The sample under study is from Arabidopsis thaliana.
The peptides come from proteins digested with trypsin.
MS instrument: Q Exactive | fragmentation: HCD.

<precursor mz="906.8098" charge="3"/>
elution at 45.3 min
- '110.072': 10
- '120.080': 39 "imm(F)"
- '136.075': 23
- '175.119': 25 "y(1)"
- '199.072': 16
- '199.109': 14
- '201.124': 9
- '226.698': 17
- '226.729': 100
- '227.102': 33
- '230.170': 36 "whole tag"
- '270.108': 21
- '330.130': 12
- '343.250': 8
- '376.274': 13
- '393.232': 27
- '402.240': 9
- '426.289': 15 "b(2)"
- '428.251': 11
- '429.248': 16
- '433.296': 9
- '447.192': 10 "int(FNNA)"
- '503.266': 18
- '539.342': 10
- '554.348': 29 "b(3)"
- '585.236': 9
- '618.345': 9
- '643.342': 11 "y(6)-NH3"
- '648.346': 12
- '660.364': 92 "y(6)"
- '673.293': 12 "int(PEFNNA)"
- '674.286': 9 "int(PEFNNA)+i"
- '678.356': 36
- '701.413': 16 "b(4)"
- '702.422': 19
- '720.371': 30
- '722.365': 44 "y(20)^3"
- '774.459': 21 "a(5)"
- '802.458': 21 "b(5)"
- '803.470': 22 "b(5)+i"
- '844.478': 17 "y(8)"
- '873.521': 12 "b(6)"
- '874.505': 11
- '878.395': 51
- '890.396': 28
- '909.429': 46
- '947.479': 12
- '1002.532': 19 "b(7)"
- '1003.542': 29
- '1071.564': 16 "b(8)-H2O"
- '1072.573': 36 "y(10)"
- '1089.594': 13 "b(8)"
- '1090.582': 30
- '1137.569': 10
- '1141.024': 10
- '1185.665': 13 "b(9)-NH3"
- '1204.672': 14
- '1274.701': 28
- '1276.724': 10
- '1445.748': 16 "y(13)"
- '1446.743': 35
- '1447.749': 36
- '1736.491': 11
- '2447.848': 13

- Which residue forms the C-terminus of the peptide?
  R, that is, arginine.

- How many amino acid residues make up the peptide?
  Number of residues: 23.

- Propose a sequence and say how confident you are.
  (+229.16)-PVQFTAESLAPEFNNAIPSSLTR, 99%